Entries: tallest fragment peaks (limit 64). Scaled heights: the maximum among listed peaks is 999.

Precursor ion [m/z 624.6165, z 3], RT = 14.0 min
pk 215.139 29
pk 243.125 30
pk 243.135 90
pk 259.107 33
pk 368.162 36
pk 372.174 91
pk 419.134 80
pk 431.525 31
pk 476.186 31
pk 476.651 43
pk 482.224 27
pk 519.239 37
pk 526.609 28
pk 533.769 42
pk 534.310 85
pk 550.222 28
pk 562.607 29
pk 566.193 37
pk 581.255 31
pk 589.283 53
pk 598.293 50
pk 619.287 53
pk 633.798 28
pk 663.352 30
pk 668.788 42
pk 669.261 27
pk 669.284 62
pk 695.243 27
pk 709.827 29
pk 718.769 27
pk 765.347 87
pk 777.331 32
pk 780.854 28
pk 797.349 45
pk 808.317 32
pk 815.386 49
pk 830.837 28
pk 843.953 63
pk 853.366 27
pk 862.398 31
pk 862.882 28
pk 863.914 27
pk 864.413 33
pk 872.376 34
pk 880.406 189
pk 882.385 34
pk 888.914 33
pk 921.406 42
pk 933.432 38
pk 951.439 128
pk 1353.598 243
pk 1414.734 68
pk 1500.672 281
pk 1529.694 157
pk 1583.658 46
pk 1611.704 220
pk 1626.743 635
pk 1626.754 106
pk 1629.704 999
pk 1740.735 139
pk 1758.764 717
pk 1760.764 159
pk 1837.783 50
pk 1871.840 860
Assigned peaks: 534.310: y4+, 663.352: y5+ +E, 880.406: y7+ +GC[Carbamidomethyl], 951.439: y8+ +A, 1353.598: y11+ +C[Carbamidomethyl]EL, 1500.672: y12+ +F, 1629.704: y13+ +E, 1758.764: y14+ +E, 243.135: b2+ +IE, 372.174: b3+ +E, 519.239: b4+ +F, 808.317: b6+ +C[Carbamidomethyl]E, 921.406: b7+ +L, 862.398: y7-H2O+, 933.432: y8-H2O+, 668.788: y11-NH3++, 1611.704: y13-H2O+, 1740.735: y14-H2O+, 215.139: a2+, 1871.840: parent+, 566.193: internal EEFC[Carbamidomethyl], 669.284: y11-NH3++ isotope
Suggested sequence: IEEFC[Carbamidomethyl]ELAGC[Carbamidomethyl]EHIHK
Estimated confidence: 99%
Next best: n/a
Elemental formula: C80H122N22O26S2
Monoisotopic mass: 1870.8342 Da
Matched intensity: 64%
Backbone bonds with an ion: 9 of 14
Precursor neutral mass: 1870.828 Da
Residues the ladder does not order: C5-E6, G9-C10, H12-K15

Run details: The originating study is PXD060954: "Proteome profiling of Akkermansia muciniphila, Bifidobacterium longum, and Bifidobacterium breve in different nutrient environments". Origin (species): Akkermansia muciniphila ATCC BAA-835. Recorded for this sample: strain: ATCC BAA-835; treatment: monoculture; medium: BHI base medium; material: cell pellet; time: 24 h. Enzyme: trypsin. Instrument | timsTOF Pro.